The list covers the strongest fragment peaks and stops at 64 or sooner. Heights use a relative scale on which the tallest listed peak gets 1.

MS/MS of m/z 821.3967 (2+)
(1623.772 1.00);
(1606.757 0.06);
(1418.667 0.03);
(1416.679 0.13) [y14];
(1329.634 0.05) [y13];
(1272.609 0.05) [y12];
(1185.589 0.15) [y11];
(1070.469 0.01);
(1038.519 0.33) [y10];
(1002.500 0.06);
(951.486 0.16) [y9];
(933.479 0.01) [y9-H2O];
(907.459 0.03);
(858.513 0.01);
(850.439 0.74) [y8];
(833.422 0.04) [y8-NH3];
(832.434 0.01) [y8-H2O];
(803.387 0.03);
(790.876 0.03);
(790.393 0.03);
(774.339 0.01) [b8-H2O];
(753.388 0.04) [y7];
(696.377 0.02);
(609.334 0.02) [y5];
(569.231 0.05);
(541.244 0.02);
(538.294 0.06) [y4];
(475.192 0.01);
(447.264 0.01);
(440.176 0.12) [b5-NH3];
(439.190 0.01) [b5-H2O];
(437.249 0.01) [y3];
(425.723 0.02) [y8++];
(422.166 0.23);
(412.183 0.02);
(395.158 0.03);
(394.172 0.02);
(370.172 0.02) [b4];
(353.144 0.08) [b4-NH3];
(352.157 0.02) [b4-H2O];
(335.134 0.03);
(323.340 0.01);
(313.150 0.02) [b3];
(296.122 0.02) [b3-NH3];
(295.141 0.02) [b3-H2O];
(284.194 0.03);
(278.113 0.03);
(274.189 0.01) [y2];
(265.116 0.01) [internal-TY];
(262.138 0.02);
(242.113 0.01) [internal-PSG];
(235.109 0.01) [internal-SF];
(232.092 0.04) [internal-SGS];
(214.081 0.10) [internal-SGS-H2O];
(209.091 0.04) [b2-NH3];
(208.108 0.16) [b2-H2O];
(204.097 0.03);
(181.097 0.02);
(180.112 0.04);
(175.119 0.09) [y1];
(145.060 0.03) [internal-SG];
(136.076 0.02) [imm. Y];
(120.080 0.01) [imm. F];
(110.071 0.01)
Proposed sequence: QPSGSFSTPGSATYVR, 99%
Modifications: none
Calculated mass: 1640.7794 Da
Error: -0.4 ppm
Cleavages seen: 13 of 15
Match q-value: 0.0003

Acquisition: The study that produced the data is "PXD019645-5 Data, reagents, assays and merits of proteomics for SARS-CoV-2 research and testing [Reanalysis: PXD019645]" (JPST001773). Peptides were produced with trypsin as the protease. Instrument used: Orbitrap Fusion Lumos.